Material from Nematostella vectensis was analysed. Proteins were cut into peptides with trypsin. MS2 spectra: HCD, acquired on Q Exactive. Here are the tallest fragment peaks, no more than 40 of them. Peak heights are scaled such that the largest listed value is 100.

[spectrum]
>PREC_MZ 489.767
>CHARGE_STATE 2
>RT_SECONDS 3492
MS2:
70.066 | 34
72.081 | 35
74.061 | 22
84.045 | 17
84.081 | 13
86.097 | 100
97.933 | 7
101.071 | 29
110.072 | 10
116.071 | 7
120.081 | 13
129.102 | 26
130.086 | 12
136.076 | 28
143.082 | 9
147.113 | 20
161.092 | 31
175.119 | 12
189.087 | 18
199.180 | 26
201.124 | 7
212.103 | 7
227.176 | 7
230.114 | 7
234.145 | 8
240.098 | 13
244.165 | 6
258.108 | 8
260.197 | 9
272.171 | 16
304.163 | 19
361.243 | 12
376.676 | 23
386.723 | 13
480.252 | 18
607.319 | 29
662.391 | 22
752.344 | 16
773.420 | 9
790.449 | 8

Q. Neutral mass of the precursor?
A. M = (m/z − 1.00728) × 2 = 977.519 Da.

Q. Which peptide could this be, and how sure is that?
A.
  TSQGMLTLK - very strong

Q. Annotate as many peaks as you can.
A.
86.097 L/I immonium
161.092 a2
101.071 Q immonium
129.102 y1-H2O
662.391 y6
74.061 a1
147.113 y1
189.087 b2
84.045 Q-NH3 immonium
84.081 K-NH3 immonium
386.723 y7-H2O²⁺
130.086 y1-NH3
361.243 y3
260.197 y2
773.420 y7-NH3
790.449 y7

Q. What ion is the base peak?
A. Assignment for m/z 86.097: L/I immonium, i.e. the immonium ion of leucine or isoleucine.

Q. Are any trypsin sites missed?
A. There are none.